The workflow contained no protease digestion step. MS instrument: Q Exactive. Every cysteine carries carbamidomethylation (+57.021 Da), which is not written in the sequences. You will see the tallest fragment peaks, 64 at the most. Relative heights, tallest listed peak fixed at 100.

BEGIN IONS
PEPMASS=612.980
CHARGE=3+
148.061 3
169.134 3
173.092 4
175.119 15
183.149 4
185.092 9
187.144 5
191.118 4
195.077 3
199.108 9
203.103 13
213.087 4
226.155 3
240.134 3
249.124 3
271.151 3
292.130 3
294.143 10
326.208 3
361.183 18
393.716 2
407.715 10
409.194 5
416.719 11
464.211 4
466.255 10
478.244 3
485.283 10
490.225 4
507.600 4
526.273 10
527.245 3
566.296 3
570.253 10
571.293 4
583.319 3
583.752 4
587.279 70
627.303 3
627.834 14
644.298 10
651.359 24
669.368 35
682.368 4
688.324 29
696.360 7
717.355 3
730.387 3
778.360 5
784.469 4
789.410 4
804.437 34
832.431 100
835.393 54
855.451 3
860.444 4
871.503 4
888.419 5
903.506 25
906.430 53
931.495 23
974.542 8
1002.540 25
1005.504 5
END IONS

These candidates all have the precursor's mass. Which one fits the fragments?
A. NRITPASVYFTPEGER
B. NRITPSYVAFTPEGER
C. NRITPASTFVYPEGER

It is B, NRITPSYVAFTPEGER. Ion matches (b and y): 10 for A, 17 for B and 7 for C.

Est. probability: 99%
Matched peaks:
832.431: b(7)+
587.279: y(5)+
835.393: y(7)+
906.430: y(8)+
669.368: b(6)+
804.437: a(7)+
688.324: y(6)+
1002.540: b(9)+
903.506: a(8)+
651.359: b(6)-H2O+
931.495: b(8)+
361.183: y(3)+
175.119: y(1)+
416.719: b(7)++
466.255: b(8)++
294.143: y(5)++
570.253: y(5)-NH3+
407.715: b(7)-H2O++
485.283: b(4)+
185.092: internal-PS
199.108: internal-TP
974.542: a(9)+
1005.504: y(9)+
409.194: y(7)-H2O++
888.419: y(8)-H2O+
490.225: y(4)+
566.296: b(10)-H2O++
249.124: internal-FT
271.151: b(2)+